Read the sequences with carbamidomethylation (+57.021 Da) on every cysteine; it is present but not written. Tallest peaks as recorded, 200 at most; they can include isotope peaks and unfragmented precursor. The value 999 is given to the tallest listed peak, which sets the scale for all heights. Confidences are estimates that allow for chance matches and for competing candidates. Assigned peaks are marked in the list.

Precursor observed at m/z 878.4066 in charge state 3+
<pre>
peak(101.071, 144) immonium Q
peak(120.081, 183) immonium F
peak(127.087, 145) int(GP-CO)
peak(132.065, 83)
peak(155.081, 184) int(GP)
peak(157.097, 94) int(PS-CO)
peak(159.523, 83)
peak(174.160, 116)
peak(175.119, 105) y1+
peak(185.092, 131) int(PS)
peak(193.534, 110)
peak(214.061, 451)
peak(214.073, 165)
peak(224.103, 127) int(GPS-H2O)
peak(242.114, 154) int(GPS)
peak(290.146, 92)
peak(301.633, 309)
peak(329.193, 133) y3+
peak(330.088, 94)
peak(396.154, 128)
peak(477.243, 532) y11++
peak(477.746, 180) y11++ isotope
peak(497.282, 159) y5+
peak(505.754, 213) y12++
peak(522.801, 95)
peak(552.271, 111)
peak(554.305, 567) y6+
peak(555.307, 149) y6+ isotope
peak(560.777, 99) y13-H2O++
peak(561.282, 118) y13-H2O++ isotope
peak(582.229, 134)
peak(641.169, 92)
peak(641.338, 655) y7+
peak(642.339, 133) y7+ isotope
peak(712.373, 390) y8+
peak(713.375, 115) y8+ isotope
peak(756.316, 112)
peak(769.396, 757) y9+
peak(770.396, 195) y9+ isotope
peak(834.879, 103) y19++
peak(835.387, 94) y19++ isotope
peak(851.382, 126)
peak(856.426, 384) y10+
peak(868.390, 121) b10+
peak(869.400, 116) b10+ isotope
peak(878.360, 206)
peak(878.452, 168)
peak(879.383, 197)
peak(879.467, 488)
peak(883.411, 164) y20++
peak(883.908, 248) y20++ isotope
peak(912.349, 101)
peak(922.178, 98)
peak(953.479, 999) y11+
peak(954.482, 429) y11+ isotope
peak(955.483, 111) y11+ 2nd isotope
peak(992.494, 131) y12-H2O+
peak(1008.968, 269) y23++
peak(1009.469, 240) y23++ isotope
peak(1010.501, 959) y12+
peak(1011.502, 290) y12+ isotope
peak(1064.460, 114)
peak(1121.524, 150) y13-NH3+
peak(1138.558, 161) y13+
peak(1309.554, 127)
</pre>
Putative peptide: GFNGPSGPPGPP(+15.99)GSSGEQGPSGASGPAGPR - long shot

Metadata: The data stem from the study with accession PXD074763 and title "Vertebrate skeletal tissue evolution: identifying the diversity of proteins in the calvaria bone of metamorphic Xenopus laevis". The sample is from Xenopus laevis. Sample details: material: calvaria bone (frontoparietal); time: stage NF60 (metamorphic tadpole). The protease here was trypsin. These are HCD spectra acquired on Q Exactive HF-X.